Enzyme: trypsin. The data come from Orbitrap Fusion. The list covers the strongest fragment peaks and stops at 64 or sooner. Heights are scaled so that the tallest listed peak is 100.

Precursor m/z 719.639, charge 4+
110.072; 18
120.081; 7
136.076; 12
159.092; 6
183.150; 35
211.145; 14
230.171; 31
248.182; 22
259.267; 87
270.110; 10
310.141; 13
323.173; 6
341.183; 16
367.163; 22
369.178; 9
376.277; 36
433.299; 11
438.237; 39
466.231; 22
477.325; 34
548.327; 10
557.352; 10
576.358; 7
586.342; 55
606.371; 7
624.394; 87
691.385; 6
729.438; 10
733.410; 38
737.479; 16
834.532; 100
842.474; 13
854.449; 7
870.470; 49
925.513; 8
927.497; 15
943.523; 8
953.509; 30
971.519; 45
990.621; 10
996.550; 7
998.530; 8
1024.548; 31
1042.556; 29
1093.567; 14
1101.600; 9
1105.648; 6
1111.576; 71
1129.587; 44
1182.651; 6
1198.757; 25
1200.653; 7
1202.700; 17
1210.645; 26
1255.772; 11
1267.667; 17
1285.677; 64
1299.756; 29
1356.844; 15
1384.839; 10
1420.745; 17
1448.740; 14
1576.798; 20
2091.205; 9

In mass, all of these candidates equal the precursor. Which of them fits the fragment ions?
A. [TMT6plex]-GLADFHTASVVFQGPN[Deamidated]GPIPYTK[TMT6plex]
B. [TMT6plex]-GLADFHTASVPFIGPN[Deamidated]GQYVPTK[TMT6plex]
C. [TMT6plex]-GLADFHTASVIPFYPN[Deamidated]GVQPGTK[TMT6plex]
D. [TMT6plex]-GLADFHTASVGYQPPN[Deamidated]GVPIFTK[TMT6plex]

Answer: D
b and y ion matches: 8 for A, 8 for B, 8 for C and 18 for D.

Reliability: very strong, 99%
Peak annotations: 376.277 y1, 477.325 y2, 624.394 y3, 737.479 y4, 834.532 y5, 990.621 y7, 1105.648 y8, 1202.700 y9, 1299.756 y10, 586.342 b4, 733.410 b5, 870.470 b6, 971.519 b7, 1042.556 b8, 1129.587 b9, 1285.677 b11, 1448.740 b12, 1576.798 b13, 953.509 b7-H2O, 1024.548 b8-H2O, 1111.576 b9-H2O, 1210.645 b10-H2O, 1267.667 b11-H2O, 842.474 a6, 943.523 a7, 1101.600 a9, 1420.745 a12, 183.150 PI-CO internal, 211.145 PI internal, 270.110 PN[Deamidated]G internal, 310.141 PPN[Deamidated] internal, 323.173 QPP internal, 367.163 PPN[Deamidated]G internal, 369.178 PN[Deamidated]GV internal, 466.231 PPN[Deamidated]GV internal, 110.072 imm. H, 120.081 imm. F, 136.076 imm. Y, 230.171 tag ion